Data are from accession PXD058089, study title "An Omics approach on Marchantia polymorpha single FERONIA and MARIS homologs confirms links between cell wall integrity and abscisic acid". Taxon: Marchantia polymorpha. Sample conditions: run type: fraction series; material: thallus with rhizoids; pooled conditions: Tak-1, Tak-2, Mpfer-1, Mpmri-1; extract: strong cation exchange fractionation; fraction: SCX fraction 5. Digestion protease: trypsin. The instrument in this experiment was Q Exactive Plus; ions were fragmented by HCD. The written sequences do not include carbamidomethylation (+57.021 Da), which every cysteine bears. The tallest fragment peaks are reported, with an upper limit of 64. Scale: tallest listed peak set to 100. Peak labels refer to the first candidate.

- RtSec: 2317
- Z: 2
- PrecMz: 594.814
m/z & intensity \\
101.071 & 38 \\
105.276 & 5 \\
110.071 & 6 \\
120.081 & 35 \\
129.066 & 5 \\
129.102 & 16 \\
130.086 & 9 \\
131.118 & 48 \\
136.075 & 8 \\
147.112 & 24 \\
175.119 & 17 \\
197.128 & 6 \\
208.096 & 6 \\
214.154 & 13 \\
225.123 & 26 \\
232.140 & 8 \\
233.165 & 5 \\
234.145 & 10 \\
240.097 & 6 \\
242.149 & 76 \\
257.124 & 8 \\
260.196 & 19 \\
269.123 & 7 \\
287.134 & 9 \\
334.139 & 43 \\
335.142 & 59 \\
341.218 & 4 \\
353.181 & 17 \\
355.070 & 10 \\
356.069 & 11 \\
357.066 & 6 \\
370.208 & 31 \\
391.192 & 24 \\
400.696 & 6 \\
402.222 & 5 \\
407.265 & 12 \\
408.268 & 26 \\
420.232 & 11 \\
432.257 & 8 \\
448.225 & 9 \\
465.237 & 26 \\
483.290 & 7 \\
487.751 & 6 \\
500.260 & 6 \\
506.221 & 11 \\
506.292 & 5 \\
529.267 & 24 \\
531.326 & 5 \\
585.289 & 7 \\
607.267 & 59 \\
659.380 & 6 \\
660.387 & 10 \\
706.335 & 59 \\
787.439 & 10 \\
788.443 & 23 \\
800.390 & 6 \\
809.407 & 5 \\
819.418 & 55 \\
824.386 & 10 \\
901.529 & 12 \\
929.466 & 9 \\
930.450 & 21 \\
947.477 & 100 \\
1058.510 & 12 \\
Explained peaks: 175.12 [y1+] | 391.19 [y3+] | 506.22 [y4+] | 607.27 [y5+] | 706.34 [y6+] | 819.42 [y7+] | 947.48 [y8+] | 242.15 [b2+] | 370.21 [b3+] | 483.29 [b4+] | 287.13 [y2-NH3+] | 929.47 [y8-H2O+] | 930.45 [y8-NH3+] | 465.24 [y8-H2O++] | 1058.51 [y9-NH3+] | 529.27 [y9-H2O++] | 225.12 [b2-NH3+] | 353.18 [b3-NH3+] | 214.15 [a2+] | 257.12 [internal-QQ] | 341.22 [internal-QLV] | 101.07 [immonium Q]
Peptide: LQQLVTDSER, probability 99%
Modifications: none
Monoisotopic mass: 1187.6146 Da
Intensity explained: 55%
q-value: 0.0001
From protein: CDK5RAP3-like protein (AXG93_1520s1330, A0A176VGC1)
Protein's organism: Marchantia polymorpha
Stretches of unproven order: L1-Q2, S8-E9